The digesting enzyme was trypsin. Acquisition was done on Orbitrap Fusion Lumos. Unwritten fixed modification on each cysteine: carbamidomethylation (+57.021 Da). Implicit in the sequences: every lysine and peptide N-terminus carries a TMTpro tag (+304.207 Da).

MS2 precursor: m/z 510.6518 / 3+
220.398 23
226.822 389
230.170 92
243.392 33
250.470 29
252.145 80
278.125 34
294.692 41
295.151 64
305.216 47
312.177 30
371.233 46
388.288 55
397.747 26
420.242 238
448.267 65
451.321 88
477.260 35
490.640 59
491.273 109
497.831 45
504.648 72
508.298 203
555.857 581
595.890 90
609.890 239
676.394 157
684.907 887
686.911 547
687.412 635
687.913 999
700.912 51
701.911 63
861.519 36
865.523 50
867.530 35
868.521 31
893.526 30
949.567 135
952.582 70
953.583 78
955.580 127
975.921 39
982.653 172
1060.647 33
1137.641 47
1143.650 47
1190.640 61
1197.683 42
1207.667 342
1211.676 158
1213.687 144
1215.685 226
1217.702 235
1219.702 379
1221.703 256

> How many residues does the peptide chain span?
8 residues long.

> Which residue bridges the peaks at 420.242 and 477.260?
The distance between the peaks is 57.018, which fits the residue mass of glycine (G), 57.021.

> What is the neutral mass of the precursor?
1528.934 Da [(m/z − 1.00728) × 3].

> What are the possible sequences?
1. DGLKPVHR (prob. 90%)

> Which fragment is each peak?
y2-NH3 295.151
tag ion 305.216
y2 312.177
b1 420.242
b2 477.260
y4-NH3 491.273
p-H2O^3 504.648
y4 508.298
y7^2 555.857
b6^2 609.890

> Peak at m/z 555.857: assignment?
m/z 555.857 corresponds to y7^2, i.e. the last 7 residues (GLKPVHR), charge 2+.